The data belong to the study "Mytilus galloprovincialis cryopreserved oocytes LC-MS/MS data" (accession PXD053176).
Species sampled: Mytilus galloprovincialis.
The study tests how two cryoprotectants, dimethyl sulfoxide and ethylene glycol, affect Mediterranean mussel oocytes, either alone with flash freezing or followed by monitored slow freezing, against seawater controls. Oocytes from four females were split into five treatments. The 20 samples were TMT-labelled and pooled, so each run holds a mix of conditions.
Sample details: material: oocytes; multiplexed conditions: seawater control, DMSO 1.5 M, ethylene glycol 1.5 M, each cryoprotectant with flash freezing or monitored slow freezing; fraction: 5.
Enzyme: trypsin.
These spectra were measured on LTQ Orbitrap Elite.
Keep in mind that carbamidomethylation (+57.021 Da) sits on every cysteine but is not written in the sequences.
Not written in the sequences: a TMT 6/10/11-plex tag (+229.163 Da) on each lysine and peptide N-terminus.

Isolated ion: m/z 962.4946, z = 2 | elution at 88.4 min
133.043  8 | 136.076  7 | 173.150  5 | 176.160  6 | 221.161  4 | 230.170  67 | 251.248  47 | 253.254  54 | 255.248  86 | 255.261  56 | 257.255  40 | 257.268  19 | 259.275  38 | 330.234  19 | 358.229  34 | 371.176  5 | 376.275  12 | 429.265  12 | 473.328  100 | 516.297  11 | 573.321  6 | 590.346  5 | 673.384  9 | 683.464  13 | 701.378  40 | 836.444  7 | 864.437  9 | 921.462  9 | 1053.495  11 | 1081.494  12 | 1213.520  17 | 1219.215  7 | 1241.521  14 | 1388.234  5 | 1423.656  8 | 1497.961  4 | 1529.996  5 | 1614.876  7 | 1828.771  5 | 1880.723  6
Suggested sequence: QASGQYGCCPLPK
How sure: very high, 99%
Modifications: only the fixed ones
Theoretical neutral mass: 1922.9748 Da
Cleavages seen: 11 of 12
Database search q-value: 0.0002
Stretches of unproven order: P10-L11
Fragment ions:
133.043  8 immonium C(cam) | 136.076  7 immonium Y | 173.150  5 unassigned | 176.160  6 unassigned | 221.161  4 unassigned | 230.170  67 tag ion | 251.248  47 unassigned | 253.254  54 unassigned | 255.248  86 unassigned | 255.261  56 unassigned | 257.255  40 unassigned | 257.268  19 unassigned | 259.275  38 unassigned | 330.234  19 a1 | 358.229  34 b1 | 371.176  5 int(CPL) | 376.275  12 y1 | 429.265  12 b2 | 473.328  100 y2 | 516.297  11 b3 | 573.321  6 b4 | 590.346  5 unassigned | 673.384  9 a5 | 683.464  13 y4 | 701.378  40 b5 | 836.444  7 a6 | 864.437  9 b6 | 921.462  9 b7 | 1053.495  11 a8 | 1081.494  12 b8 | 1213.520  17 unassigned | 1219.215  7 unassigned | 1241.521  14 b9 | 1388.234  5 unassigned | 1423.656  8 unassigned | 1497.961  4 unassigned | 1529.996  5 unassigned | 1614.876  7 unassigned | 1828.771  5 unassigned | 1880.723  6 unassigned